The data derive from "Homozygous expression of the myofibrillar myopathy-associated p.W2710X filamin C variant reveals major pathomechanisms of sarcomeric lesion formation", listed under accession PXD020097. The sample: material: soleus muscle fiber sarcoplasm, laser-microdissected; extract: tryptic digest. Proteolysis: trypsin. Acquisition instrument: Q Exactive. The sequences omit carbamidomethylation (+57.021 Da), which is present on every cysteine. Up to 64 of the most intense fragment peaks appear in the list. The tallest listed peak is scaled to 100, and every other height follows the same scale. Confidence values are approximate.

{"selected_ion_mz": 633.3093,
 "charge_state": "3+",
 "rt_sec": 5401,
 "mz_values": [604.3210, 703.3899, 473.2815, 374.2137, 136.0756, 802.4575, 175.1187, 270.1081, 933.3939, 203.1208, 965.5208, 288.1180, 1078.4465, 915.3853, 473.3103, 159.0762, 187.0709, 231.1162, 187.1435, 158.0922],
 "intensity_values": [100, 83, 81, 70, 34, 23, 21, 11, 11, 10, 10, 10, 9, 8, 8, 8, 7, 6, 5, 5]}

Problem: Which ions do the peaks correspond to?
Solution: y1 at 175.1187, y4 at 374.2137, y5 at 473.2815, y6 at 604.3210, y7 at 703.3899, y8 at 802.4575, y9 at 965.5208, b2 at 187.0709, b3 at 288.1180, b9 at 933.3939, y1-NH3 at 158.0922, b3-H2O at 270.1081, b9-H2O at 915.3853, b10-H2O at 1078.4465, a2 at 159.0762, int VM-CO at 203.1208, int VM at 231.1162, immonium Y at 136.0756

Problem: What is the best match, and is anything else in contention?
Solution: DATLQDMGTYVVMVGAAR (0.99)

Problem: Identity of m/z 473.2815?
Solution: m/z 473.2815 is due to y5, that is, the last 5 residues (VGAAR), charge 1+.

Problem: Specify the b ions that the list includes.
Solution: b2, b3 and b9.

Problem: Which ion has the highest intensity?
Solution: For m/z 604.3210, the assignment is y6: the last 6 residues (MVGAAR), charge 1+.

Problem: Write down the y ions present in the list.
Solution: y1, y4, y5, y6, y7, y8 and y9.